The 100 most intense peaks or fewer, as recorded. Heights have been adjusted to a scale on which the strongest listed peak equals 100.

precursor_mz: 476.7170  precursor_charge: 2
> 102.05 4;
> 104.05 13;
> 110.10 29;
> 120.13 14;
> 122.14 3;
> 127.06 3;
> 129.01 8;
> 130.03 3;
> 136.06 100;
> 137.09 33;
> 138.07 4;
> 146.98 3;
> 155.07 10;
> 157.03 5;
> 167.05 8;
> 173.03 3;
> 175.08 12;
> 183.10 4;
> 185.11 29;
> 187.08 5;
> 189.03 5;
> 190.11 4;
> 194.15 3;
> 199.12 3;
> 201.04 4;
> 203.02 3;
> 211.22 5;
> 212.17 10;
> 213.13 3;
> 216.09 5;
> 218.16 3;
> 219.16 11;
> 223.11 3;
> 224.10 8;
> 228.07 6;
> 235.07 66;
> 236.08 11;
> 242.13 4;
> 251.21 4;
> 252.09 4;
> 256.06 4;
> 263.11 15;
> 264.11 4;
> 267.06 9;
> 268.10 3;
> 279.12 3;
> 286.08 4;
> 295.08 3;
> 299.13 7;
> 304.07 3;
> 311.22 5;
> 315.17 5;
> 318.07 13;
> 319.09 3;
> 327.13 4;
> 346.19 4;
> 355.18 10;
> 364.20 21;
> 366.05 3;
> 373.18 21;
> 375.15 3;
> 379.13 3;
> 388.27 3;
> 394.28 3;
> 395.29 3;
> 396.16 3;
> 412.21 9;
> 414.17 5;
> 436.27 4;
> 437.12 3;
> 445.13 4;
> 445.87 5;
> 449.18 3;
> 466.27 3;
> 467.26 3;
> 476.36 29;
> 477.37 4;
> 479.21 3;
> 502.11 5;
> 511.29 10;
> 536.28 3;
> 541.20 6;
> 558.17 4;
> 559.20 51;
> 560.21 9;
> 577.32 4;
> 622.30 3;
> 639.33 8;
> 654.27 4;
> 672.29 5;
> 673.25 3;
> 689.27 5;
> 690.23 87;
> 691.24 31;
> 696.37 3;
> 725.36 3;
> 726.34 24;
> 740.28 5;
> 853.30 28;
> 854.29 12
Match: VYMGEMGR[+10.0083], 99%
Modified residues: a heavy SILAC label on R8; Theoretical neutral mass: 951.4182 Da; Precursor mass error: +1.3 ppm; Explained intensity: 51%; Bonds covered: 7 of 7; Residues the ladder does not order: none
Annotated peaks: 136.06: immonium Y; 690.23: y6; 235.07: a2; 559.20: y5; 691.24: y6 13C; 185.11: y1; 853.30: y7; 373.18: y3; 263.11: b2; 104.05: immonium M; 854.29: y7 13C; 355.18: y3-18; 560.21: y5 13C; 167.05: y1-18; 224.10: y2-18; 541.20: y5-18; 672.29: y6-18; 502.11: y4; 242.13: y2; 366.05: a3

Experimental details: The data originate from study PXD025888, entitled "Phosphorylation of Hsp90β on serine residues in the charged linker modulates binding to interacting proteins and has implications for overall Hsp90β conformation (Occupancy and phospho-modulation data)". The sample was obtained from Homo sapiens. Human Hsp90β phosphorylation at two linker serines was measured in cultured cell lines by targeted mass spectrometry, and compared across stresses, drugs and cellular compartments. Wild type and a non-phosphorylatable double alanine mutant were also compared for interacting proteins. Which instrument? Orbitrap Fusion. Fragment tolerance: 0.5 m/z.